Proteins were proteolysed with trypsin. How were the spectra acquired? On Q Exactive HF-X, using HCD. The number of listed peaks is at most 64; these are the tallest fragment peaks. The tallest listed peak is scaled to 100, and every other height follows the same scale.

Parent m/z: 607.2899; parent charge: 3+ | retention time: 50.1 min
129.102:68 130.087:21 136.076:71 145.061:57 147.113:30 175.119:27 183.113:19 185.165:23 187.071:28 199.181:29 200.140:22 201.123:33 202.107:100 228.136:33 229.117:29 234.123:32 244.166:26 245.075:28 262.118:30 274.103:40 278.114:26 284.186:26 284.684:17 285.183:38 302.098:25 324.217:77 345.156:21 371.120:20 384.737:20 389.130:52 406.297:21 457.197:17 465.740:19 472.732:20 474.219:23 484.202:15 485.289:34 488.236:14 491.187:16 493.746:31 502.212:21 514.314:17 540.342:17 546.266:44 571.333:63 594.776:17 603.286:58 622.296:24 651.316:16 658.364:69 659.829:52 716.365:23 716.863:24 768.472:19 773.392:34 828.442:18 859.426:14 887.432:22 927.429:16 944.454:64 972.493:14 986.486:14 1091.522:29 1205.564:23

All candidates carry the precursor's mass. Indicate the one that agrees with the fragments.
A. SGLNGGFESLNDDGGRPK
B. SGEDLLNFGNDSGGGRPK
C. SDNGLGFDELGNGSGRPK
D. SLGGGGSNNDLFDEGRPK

Option B: SGEDLLNFGNDSGGGRPK. Compare the matched b and y ions: 4 for A, 19 for B, 2 for C and 3 for D.

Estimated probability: 99%
Peak annotations: 658.364 [y7], 129.102 [y1-H2O], 944.454 [y10], 571.333 [y6], 603.286 [y12++], 145.061 [b2], 389.130 [b4], 659.829 [y13++], 546.266 [y11++], 274.103 [b3], 773.392 [y8], 201.123 [internal DL-CO], 228.136 [internal LN], 234.123 [internal NF-CO], 147.113 [y1], 262.118 [internal NF], 1091.522 [y11], 229.117 [internal DL], 187.071 [internal GE], 245.075 [internal ED], 244.166 [y2], 302.098 [internal GED], 716.863 [y14++ 13C], 474.219 [a5], 716.365 [y14++], 1205.564 [y12], 200.140 [internal LN-CO], 887.432 [y9], 502.212 [b5], 130.087 [y1-NH3], 472.732 [y10++], 371.120 [b4-H2O], 594.776 [y12-NH3++], 514.314 [y5], 651.316 [y13-NH3++], 927.429 [y10-NH3], 484.202 [b5-H2O]